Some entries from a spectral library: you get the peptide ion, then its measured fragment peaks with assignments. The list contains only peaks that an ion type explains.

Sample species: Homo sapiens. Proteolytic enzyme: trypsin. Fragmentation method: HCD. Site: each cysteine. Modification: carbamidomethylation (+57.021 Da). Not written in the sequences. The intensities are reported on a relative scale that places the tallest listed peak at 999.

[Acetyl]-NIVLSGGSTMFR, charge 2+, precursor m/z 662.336
104.053	81	imm(M)
120.081	380	imm(F)
157.061	88	b1+
175.119	244	y1+
185.165	180	int. IV-CO
201.123	65	int. LS
213.160	110	int. IV
242.149	260	a2+
270.144	999	b2+
305.160	67	y2-NH3+
322.184	54	y2+
369.212	433	b3+
482.297	54	b4+
698.328	95	y6+
755.346	275	y7+
842.381	526	y8+
937.457	61	y9-H2O+
955.465	560	y9+
1054.536	122	y10+
Estimated probability: 0.90